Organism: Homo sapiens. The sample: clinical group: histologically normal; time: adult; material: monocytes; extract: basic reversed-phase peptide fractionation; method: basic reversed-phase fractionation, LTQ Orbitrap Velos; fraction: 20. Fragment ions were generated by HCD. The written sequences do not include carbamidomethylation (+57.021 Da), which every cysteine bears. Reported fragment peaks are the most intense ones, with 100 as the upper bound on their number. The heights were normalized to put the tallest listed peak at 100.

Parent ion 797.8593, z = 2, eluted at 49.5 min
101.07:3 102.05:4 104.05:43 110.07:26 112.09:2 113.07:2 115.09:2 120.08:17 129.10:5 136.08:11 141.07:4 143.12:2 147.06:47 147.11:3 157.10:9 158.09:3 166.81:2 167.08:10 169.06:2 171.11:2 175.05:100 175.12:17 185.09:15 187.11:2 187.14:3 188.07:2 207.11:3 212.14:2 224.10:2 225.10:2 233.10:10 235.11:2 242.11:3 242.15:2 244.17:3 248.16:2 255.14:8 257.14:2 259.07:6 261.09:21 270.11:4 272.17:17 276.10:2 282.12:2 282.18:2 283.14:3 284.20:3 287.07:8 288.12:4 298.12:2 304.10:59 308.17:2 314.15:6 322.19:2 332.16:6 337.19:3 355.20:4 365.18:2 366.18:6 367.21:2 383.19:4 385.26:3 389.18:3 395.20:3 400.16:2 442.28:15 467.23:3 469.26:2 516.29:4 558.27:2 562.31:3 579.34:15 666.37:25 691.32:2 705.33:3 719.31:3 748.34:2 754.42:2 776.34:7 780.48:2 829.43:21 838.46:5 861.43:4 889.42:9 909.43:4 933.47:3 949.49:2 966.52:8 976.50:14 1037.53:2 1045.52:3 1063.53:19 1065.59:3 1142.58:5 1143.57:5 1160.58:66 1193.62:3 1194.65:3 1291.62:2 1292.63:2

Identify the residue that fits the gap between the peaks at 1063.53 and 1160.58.
That is a gap of 97.05, so it matches proline (P) (residue mass 97.05).

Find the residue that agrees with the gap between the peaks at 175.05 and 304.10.
The spacing of 129.05 matches glutamate (E), whose residue mass is 129.04.

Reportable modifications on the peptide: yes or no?
Yes, the peptide carries carbamylation on the N-terminus.

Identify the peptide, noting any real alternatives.
[Carbamyl]-MEMPSFYSHGLPR, 0.99

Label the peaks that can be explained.
b1 (175.05), y10 (1160.58), b2 (304.10), a1 (147.06), imm. M (104.05), imm. H (110.07), y6 (666.37), y7 (829.43), internal EM (261.09), y9 (1063.53), y2 (272.17), imm. F (120.08), y1 (175.12), internal PS (185.09), y4 (442.28), y5 (579.34), y8 (976.50), imm. Y (136.08), internal EM-CO (233.10), internal PS-H2O (167.08), internal PS-CO (157.10), y2-NH3 (255.14), internal PSF (332.16), internal PSF-H2O (314.15), y10-NH3 (1143.57), y10-H2O (1142.58), imm. E (102.05), internal SHGL (395.20), y3 (385.26), internal PSFYSH (719.31), y9-H2O (1045.52), y1-NH3 (158.09), internal SF-CO (207.11), y5-NH3 (562.31), internal SHG (282.12), internal HGL (308.17), y11 13C (1292.63), y11 (1291.62), a2 (276.10), internal GL-CO (143.12), internal SH (225.10), internal GL (171.11), internal SF (235.11), imm. R-NH3 (112.09)